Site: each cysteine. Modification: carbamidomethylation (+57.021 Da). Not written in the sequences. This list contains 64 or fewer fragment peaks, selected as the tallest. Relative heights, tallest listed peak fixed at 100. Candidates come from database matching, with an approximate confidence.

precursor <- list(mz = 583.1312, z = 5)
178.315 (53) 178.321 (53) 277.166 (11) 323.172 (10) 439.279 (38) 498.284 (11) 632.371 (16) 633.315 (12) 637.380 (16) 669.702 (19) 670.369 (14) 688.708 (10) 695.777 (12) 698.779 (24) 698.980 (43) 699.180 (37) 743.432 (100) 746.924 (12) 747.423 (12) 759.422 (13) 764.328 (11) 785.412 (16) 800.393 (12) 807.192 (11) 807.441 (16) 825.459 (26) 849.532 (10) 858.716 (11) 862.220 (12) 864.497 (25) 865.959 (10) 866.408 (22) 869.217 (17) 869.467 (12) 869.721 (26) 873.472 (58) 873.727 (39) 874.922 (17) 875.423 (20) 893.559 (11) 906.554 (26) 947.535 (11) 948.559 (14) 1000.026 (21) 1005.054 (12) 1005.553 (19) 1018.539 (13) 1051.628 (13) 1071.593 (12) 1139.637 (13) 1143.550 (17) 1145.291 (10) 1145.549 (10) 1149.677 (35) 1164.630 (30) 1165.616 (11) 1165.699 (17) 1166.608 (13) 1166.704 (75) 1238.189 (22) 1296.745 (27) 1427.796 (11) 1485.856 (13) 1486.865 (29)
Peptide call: HVGKTPIVGQPSIPGGPVRLCPGRIRY
Reliability: 90%
Modifications: only the fixed ones | Chemical formula: C130H215N41O33S | Calculated mass: 2910.6127 Da | Precursor error: +2.4 ppm | Source protein: Alpha-2-HS-glycoprotein (AHSG, P12763) | Residues: 330-356 | Residues whose order the peaks leave open: H1-K4, T5-P6, I7-V8, Q10-G15, G16-R19, L20-I25, R26-Y27
Assigned peaks: [(1018.539, "z(8)+"), (1427.796, "z(12)+"), (669.702, "z(18)+++"), (688.708, "z(19)+++"), (759.422, "z(21)+++"), (825.459, "z(23)+++"), (439.279, "c(4)+"), (637.380, "c(6)+"), (849.532, "c(8)+"), (906.554, "c(9)+"), (1485.856, "c(15)+"), (743.432, "c(15)++"), (632.371, "c(19)+++"), (864.497, "c(25)+++"), (323.172, "z(2)+H+"), (1296.745, "b(13)-H2O+")]

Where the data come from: The sample was sourced from Homo sapiens. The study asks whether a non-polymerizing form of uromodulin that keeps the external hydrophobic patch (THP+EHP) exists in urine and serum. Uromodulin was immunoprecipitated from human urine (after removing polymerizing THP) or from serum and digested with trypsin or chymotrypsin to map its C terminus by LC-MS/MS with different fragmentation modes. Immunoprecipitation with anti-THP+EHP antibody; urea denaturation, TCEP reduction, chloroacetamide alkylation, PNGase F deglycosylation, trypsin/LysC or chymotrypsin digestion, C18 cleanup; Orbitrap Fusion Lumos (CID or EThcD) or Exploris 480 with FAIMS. The digestion used chymotrypsin. Fragment ions were generated by EThcD.